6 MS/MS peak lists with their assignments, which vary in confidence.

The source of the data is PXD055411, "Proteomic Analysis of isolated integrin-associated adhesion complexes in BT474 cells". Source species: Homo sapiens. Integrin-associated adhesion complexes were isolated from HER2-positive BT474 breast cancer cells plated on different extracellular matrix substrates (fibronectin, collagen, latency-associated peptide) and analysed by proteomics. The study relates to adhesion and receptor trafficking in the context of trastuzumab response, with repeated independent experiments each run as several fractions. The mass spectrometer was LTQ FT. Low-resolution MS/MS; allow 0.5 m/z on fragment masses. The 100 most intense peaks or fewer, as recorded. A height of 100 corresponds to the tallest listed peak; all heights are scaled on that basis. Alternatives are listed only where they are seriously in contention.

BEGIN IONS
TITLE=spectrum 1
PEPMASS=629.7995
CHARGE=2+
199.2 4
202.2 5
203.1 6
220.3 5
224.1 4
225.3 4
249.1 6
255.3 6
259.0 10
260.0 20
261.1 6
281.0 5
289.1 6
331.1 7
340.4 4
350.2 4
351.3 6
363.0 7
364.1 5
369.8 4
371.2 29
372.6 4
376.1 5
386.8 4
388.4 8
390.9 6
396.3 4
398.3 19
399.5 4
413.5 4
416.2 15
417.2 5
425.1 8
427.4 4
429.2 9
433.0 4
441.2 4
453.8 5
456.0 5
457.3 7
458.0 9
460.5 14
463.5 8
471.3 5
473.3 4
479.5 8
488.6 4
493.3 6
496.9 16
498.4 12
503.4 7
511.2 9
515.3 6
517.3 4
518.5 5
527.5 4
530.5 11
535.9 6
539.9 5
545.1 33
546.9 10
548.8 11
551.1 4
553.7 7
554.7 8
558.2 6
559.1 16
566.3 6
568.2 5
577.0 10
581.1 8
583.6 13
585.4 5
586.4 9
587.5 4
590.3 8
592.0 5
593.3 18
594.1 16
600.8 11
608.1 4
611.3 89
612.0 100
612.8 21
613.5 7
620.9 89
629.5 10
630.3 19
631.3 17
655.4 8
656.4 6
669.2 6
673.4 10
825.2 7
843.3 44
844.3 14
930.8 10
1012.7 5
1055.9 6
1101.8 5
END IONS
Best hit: no confident match

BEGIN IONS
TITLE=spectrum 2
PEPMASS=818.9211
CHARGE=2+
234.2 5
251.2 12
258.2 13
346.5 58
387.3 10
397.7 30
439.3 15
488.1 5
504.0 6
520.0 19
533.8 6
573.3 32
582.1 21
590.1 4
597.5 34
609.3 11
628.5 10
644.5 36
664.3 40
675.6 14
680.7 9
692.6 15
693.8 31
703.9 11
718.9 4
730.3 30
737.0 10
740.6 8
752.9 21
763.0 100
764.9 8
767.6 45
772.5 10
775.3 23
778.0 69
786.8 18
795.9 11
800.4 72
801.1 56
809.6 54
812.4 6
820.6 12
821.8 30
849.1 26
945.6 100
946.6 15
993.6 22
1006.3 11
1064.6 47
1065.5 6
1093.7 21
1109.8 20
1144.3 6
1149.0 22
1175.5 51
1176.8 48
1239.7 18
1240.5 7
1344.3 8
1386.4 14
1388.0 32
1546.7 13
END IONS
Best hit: unidentified

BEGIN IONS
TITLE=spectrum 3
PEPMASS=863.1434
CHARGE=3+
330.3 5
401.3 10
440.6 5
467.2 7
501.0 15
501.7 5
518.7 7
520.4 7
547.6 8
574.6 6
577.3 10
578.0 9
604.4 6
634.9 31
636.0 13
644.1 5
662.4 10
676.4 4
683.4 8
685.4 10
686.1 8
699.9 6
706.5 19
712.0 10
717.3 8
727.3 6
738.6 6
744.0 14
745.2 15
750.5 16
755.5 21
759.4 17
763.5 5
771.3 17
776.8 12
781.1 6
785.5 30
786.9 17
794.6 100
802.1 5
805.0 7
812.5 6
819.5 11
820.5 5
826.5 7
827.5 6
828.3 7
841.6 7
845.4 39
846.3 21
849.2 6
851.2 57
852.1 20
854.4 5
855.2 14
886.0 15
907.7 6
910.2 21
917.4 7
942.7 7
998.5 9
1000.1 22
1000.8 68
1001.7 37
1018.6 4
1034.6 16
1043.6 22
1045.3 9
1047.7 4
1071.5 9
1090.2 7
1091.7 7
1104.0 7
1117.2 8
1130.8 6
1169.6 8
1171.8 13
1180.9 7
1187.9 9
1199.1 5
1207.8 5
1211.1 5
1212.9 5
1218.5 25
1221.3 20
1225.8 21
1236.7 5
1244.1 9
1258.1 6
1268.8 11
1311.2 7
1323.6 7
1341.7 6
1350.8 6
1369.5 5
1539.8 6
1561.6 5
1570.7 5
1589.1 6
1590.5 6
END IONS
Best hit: unassigned

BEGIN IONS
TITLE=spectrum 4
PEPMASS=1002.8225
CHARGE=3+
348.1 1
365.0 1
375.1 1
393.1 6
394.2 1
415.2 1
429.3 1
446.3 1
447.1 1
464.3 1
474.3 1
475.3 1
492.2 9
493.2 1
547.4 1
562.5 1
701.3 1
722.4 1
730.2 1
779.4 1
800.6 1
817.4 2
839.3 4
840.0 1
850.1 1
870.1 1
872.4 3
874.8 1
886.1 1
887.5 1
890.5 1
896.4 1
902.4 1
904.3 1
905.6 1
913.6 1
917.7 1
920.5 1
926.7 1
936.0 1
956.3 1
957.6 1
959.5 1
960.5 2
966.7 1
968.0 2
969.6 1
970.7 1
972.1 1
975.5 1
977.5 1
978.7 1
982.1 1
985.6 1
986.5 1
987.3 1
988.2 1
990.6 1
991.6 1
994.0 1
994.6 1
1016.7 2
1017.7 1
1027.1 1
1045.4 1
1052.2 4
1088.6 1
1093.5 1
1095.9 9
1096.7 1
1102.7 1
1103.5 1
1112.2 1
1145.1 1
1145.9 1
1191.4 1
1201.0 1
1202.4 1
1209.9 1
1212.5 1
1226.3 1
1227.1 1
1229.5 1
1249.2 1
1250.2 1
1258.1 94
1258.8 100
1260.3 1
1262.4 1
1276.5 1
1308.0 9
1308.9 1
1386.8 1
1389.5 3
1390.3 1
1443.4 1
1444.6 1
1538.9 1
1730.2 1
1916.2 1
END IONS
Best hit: none found

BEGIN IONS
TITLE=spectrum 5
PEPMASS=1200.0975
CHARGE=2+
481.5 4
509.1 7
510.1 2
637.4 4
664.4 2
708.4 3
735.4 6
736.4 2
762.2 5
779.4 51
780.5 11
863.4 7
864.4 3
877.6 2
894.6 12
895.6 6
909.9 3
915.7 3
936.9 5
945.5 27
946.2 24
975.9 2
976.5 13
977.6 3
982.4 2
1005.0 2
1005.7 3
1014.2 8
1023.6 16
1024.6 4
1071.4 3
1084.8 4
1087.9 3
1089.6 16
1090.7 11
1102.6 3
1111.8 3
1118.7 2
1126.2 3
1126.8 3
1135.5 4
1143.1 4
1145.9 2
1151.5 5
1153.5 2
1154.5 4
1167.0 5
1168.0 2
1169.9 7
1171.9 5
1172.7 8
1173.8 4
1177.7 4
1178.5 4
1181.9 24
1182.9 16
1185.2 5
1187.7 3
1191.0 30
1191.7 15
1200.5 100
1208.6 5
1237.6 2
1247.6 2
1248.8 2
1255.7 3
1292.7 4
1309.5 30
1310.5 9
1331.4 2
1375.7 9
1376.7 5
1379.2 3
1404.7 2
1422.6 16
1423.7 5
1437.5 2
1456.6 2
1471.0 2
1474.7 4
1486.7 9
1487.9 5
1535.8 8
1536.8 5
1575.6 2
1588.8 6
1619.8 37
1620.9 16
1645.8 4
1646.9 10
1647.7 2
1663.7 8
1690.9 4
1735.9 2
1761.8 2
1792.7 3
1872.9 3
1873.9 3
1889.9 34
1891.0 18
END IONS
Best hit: (-17.03)-QLFHPEQLITGKEDAANNYAR picked at isotope +1
Estimated probability: 0.99
Modified residues: ammonia loss on the N-terminus | Monoisotopic mass: 2397.1713 Da | Explained intensity: 62% | Stretches of unproven order: Q1-F3, P5-E6, N17-R21
What each peak is:
779.4 → y7
1619.8 → b14
1889.9 → y17
1191.0 → p-H2O(2+)
1309.5 → y12
945.5 → y17(2+)
1891.0 → y17 isotope
1620.9 → b14 isotope
1023.6 → y9
1422.6 → y13
1089.6 → b9
976.5 → b8
894.6 → y8
1090.7 → b9 isotope
780.5 → y7 isotope
1646.9 → y15-NH3
1486.7 → b13-H2O
1375.7 → b12
1310.5 → y12 isotope
1172.7 → b10-H2O
1663.7 → y15
1014.2 → y18(2+)
1535.8 → y14
863.4 → b7
509.1 → b4
735.4 → b6
895.6 → y8 isotope
1151.5 → y10
1536.8 → y14 isotope
1208.6 → y11
1376.7 → b12 isotope
1423.7 → y13 isotope
481.5 → a4
1173.8 → b10-H2O isotope
637.4 → y5
1690.9 → b15
1024.6 → y9 isotope
1645.8 → y15-H2O
1292.7 → y12-NH3
977.6 → b8 isotope
708.4 → y6
1873.9 → y17-NH3 isotope
1872.9 → y17-NH3
864.4 → b7 isotope
510.1 → b4 isotope
1247.6 → b11
736.4 → b6 isotope
1761.8 → b16
1647.7 → y15-NH3 isotope
1404.7 → y13-H2O
1248.8 → b11 isotope

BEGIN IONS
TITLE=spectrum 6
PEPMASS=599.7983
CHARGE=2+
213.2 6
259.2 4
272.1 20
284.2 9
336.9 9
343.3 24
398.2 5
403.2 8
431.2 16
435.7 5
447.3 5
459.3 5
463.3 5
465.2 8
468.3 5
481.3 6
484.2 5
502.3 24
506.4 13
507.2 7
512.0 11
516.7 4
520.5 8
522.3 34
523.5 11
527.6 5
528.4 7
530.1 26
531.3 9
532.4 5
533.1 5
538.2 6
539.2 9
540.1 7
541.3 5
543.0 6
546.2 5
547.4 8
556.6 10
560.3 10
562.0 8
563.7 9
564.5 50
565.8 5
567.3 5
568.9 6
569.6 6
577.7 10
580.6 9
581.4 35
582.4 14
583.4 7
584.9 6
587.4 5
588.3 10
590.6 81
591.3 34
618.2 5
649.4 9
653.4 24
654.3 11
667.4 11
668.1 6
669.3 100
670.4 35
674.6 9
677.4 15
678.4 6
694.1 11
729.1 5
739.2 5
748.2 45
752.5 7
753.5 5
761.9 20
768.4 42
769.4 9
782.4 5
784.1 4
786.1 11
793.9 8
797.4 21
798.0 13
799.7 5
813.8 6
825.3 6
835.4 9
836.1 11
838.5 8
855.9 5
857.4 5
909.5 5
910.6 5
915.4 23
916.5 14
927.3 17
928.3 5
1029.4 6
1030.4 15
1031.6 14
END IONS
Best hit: APDFVFYAP(+15.99)R
Estimated probability: 0.95
Modified residues: oxidation on P9 | Monoisotopic mass: 1197.5819 Da | Mass error: +0.2 ppm | Explained intensity: 41% | Stretches of unproven order: Y7-R10
What each peak is:
669.3 → y5
590.6 → p-H2O(2+)
564.5 → y9(2+)
768.4 → y6
670.4 → y5 isotope
522.3 → y4
530.1 → b5
502.3 → a5
915.4 → y7
431.2 → b4
1030.4 → y8
677.4 → b6
916.5 → y7 isotope
523.5 → y4 isotope
769.4 → y6 isotope
531.3 → b5 isotope
284.2 → b3
403.2 → a4
678.4 → b6 isotope